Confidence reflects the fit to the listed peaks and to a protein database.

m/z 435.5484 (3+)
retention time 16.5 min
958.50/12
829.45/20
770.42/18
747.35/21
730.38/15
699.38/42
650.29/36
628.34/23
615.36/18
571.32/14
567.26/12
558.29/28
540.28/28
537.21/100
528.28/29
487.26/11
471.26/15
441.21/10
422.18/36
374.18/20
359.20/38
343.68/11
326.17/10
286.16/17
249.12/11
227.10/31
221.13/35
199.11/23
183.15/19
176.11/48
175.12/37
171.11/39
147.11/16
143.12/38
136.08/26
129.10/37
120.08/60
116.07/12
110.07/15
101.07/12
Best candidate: DKGAVSPIDC[Carbamidomethyl]SR
ID confidence: 0.99
Precursor mass error: +3.3 ppm
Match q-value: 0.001
Measured neutral mass: 1303.623 Da
Residues the ladder does not order: D1-V5, C10-S11
Fragment annotation:
175.12 → y1
227.10 → b2-NH3
326.17 → int PID
374.18 → y6^2
422.18 → y3
471.26 → b5
537.21 → y4
540.28 → b6-H2O
558.29 → b6
650.29 → y5
747.35 → y6

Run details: The sample was prepared from Actinia fragacea. Sample details: extract: SDT buffer protein extract, trypsin digest. Protein cleavage by trypsin. Instrument used: Q Exactive HF. Fragmentation used: HCD.